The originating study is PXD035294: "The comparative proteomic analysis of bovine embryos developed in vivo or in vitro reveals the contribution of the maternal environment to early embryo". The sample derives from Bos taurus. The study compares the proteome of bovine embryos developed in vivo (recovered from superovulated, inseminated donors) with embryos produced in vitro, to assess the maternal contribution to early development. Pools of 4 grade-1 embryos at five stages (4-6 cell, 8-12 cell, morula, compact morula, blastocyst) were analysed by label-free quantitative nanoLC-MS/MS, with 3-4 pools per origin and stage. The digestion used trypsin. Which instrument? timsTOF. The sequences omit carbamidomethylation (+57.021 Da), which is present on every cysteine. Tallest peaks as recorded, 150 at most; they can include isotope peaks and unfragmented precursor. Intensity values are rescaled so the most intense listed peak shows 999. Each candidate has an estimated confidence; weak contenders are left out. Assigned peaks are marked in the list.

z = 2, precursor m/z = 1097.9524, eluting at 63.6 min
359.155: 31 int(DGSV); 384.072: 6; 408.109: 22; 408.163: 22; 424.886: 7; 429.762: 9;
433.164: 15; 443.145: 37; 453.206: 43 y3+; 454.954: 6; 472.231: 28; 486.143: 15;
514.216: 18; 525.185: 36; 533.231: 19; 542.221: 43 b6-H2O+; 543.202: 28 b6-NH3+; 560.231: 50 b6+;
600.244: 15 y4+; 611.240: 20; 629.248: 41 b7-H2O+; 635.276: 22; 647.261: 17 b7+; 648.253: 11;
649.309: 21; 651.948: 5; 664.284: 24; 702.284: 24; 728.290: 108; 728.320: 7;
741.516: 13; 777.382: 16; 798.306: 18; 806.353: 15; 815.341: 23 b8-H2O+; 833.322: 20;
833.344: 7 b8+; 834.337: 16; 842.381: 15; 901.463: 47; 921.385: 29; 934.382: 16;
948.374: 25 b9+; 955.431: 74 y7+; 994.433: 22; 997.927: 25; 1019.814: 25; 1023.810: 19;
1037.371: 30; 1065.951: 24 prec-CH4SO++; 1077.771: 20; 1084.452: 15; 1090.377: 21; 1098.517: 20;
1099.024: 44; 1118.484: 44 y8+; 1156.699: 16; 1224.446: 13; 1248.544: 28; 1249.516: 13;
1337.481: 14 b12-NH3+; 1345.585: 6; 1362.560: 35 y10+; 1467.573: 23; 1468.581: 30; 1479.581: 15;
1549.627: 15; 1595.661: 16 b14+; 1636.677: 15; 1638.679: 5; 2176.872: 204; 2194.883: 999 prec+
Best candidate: NSDGSVSWDEYNIQM[Oxidation]YDR
ID confidence: firm
Formula: C92H131N25O36S
Monoisotopic mass: 2193.8909 Da
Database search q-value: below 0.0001
Source protein: Reticulocalbin-2 (RCN2, Q0VCQ9)
Species: Bos taurus
Residues whose order the peaks leave open: N1-V6, N12-Q14, Y16-R18